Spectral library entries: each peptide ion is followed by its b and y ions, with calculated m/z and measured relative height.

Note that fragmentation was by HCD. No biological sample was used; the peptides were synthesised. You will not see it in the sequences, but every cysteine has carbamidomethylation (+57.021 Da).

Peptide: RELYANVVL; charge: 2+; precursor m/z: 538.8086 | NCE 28
846.447, 100 = b7+
747.378, 89 = b6+
231.170, 19 = y2+
374.193, 12 = b6++
423.727, 12 = b7++
945.515, 11 = b8+
633.336, 9 = b5+
562.298, 8 = b4+
132.102, 6 = y1+
317.171, 5 = b5++
399.235, 2 = b3+
473.261, 1 = b8++
281.653, 1 = b4++
330.239, 1 = y3+
286.151, 1 = b2+

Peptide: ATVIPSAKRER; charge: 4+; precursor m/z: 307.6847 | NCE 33
422.243, 100 = y7++
373.717, 37 = y6++
175.119, 31 = y1+
478.785, 11 = y8++
746.427, 7 = y6+
330.201, 7 = y5++
304.162, 6 = y2+
173.092, 6 = b2+
281.831, 3 = y7+++
528.320, 3 = y9++
843.480, 3 = y7+
294.682, 2 = y4++
659.395, 2 = y5+
588.358, 1 = y4+

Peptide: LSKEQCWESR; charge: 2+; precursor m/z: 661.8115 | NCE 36
994.405, 100 = y7+
865.362, 63 = y6+
737.304, 41 = y5+
262.151, 39 = y2+
561.753, 28 = y8++
605.269, 27 = y9++
577.273, 21 = y4+
1122.500, 19 = y8+
458.261, 12 = b4+
391.194, 10 = y3+
1209.532, 10 = y9+
175.119, 10 = y1+
201.123, 6 = b2+
329.218, 3 = b3+
586.320, 2 = b5+

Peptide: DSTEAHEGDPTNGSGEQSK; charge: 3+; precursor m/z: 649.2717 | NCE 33
942.344, 100 = b9+
692.321, 84 = y7+
806.364, 80 = y8+
548.267, 34 = y5+
635.299, 33 = y6+
502.736, 21 = y10++
203.066, 19 = b2+
234.145, 19 = y2+
907.412, 17 = y9+
827.317, 13 = b8+
362.203, 13 = y3+
872.374, 12 = y17++
641.253, 12 = b6+
770.295, 11 = b7+
1004.464, 10 = y10+
147.113, 8 = y1+
1140.444, 7 = b11+
491.246, 6 = y4+
570.726, 6 = b11++
520.202, 5 = b10++
721.811, 5 = y14++
1039.396, 5 = b10+
656.258, 5 = b13++
504.194, 4 = b5+
757.329, 3 = y15++
433.157, 3 = b4+
821.851, 3 = y16++
471.675, 2 = b9++
304.114, 2 = b3+

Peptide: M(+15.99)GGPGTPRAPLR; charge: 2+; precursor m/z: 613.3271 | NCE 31
175.119, 100 = y1+
1051.535, 31 = b11+
205.064, 20 = b2+
355.227, 19 = y6++
456.293, 15 = y4+
385.256, 13 = y3+
539.809, 12 = y11++
262.086, 11 = b3+
511.299, 11 = y10++
482.788, 7 = y9++
709.447, 6 = y6+
517.208, 6 = b6+
841.398, 5 = b9+